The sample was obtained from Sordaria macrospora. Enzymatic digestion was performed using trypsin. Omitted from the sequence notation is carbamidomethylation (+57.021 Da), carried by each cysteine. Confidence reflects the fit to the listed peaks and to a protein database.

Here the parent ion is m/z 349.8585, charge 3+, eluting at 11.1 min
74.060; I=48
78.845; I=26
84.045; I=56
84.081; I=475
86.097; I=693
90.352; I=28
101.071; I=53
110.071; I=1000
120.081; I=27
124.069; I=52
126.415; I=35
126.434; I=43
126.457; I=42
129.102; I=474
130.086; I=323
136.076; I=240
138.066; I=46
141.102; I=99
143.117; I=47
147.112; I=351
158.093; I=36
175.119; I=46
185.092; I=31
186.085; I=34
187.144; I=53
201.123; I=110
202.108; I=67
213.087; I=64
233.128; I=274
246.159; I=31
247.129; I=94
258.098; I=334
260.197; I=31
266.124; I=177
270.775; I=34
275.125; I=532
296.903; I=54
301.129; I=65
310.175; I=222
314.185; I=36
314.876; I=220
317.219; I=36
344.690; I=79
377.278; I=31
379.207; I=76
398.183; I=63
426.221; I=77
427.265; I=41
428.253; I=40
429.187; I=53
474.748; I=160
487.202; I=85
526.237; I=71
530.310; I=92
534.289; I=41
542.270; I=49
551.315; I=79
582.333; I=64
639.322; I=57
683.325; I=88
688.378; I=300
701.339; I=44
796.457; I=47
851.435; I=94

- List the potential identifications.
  {"VPYHQIYK": 0.99}

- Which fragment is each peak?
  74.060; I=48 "y1^2"
78.845; I=26 "unknown"
84.045; I=56 "imm Q-17"
84.081; I=475 "imm K-17"
86.097; I=693 "imm L/I"
90.352; I=28 "unknown"
101.071; I=53 "imm Q"
110.071; I=1000 "imm H"
120.081; I=27 "unknown"
124.069; I=52 "unknown"
126.415; I=35 "unknown"
126.434; I=43 "unknown"
126.457; I=42 "unknown"
129.102; I=474 "y1-18"
130.086; I=323 "y1-17"
136.076; I=240 "imm Y"
138.066; I=46 "unknown"
141.102; I=99 "unknown"
143.117; I=47 "unknown"
147.112; I=351 "y1"
158.093; I=36 "unknown"
175.119; I=46 "unknown"
185.092; I=31 "unknown"
186.085; I=34 "unknown"
187.144; I=53 "unknown"
201.123; I=110 "unknown"
202.108; I=67 "unknown"
213.087; I=64 "unknown"
233.128; I=274 "unknown"
246.159; I=31 "unknown"
247.129; I=94 "unknown"
258.098; I=334 "unknown"
260.197; I=31 "unknown"
266.124; I=177 "internal HQ"
270.775; I=34 "unknown"
275.125; I=532 "unknown"
296.903; I=54 "unknown"
301.129; I=65 "internal YH"
310.175; I=222 "y2"
314.185; I=36 "unknown"
314.876; I=220 "unknown"
317.219; I=36 "unknown"
344.690; I=79 "y5^2"
377.278; I=31 "unknown"
379.207; I=76 "internal HQI"
398.183; I=63 "internal PYH"
426.221; I=77 "y6^2"
427.265; I=41 "unknown"
428.253; I=40 "unknown"
429.187; I=53 "internal YHQ"
474.748; I=160 "y7^2"
487.202; I=85 "unknown"
526.237; I=71 "internal PYHQ"
530.310; I=92 "unknown"
534.289; I=41 "y4-17"
542.270; I=49 "internal YHQI"
551.315; I=79 "y4"
582.333; I=64 "unknown"
639.322; I=57 "internal PYHQI"
683.325; I=88 "unknown"
688.378; I=300 "y5"
701.339; I=44 "unknown"
796.457; I=47 "unknown"
851.435; I=94 "y6"

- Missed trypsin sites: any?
  No missed sites.

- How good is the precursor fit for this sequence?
  A theoretical m/z of 349.8589 puts the error at -1.2 ppm.